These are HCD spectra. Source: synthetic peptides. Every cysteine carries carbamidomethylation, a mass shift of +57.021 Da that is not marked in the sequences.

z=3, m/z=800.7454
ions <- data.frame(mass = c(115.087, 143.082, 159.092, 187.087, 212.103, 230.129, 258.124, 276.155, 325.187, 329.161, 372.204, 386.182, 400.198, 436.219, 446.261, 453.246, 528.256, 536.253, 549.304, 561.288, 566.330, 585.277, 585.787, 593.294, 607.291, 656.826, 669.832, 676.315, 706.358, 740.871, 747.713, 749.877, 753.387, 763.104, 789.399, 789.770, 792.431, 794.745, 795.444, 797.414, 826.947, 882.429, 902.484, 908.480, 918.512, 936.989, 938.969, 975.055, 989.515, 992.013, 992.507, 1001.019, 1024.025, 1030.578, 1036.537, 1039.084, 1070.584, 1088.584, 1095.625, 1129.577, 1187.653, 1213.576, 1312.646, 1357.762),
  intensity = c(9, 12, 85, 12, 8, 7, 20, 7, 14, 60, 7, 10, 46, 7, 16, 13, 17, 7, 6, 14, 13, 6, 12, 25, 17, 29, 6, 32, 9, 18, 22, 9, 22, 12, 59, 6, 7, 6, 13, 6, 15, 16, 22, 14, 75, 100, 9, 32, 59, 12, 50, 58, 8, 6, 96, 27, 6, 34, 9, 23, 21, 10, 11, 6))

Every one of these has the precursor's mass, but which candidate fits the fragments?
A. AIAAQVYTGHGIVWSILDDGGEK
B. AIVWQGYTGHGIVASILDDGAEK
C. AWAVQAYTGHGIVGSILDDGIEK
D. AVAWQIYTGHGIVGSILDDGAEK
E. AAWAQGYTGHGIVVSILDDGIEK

Answer: E
Count the b and y ions that match: 1 for A, 2 for B, 12 for C, 1 for D and 27 for E.

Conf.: confident
Peaks accounted for: 276.155: y2; 446.261: y4; 561.288: y5; 676.315: y6; 789.399: y7; 902.484: y8; 989.515: y9; 1088.584: y10; 1187.653: y11; 1357.762: y13; 826.947: y16^2; 908.480: y17^2; 936.989: y18^2; 1001.019: y19^2; 1036.537: y20^2; 1129.577: y21^2; 753.387: y21^3; 143.082: b2; 329.161: b3; 400.198: b4; 528.256: b5; 585.277: b6; 1213.576: b12; 607.291: b12^2; 1312.646: b13; 656.826: b13^2; 706.358: b14^2; 749.877: b15^2; 992.013: y19-H2O^2; 992.507: y19-NH3^2; 740.871: b15-H2O^2; 797.414: b16-H2O^2; 115.087: a2; 372.204: a4; 794.745: parent-H2O^3; 230.129: internal-AW-CO; 258.124: internal-AW; 386.182: internal-WAQ; 159.092: imm. W